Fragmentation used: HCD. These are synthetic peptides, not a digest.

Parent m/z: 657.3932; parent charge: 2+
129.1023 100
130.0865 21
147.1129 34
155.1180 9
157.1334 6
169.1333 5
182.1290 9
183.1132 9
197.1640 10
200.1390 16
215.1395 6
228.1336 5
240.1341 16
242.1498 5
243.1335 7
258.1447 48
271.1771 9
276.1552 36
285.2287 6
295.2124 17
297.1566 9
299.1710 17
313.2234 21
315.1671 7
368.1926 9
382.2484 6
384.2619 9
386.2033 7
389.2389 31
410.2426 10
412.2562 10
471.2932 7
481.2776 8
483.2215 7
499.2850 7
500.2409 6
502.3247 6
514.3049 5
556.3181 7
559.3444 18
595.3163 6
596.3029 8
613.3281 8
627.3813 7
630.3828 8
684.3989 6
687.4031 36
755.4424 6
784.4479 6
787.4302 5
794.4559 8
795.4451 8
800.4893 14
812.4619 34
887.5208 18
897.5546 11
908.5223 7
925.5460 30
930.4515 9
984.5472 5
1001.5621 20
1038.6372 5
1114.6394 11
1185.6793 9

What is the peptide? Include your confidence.
- KAINSLGAGIIEK, secure, 99%

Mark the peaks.
y(1)-H2O = 129.1023, y(1)-NH3 = 130.0865, y(1) = 147.1129, b(2)-H2O = 182.1290, b(2)-NH3 = 183.1132, b(2) = 200.1390, int(IE-CO) = 215.1395, int(IN) = 228.1336, int(LGA) = 242.1498, int(IE) = 243.1335, y(2)-H2O = 258.1447, y(2) = 276.1552, a(3) = 285.2287, b(3)-H2O = 295.2124, int(INS-H2O) = 297.1566, int(AIN) = 299.1710, b(3) = 313.2234, int(INS) = 315.1671, int(AINS) = 386.2033, y(3) = 389.2389, b(4)-NH3 = 410.2426, y(4) = 502.3247, y(5) = 559.3444, b(6) = 627.3813, y(6) = 630.3828, b(7) = 684.3989, y(7) = 687.4031, b(8) = 755.4424, b(9)-H2O = 794.4559, y(8) = 800.4893, b(9) = 812.4619, y(9) = 887.5208, a(10) = 897.5546, b(10)-NH3 = 908.5223, b(10) = 925.5460, y(10) = 1001.5621, b(11) = 1038.6372, y(11) = 1114.6394, y(12) = 1185.6793

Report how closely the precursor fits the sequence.
Referenced to the computed m/z of 657.3930, the error is +0.3 ppm.

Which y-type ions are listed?
y1, y2, y3, y4, y5, y6, y7, y8, y9, y10, y11 and y12.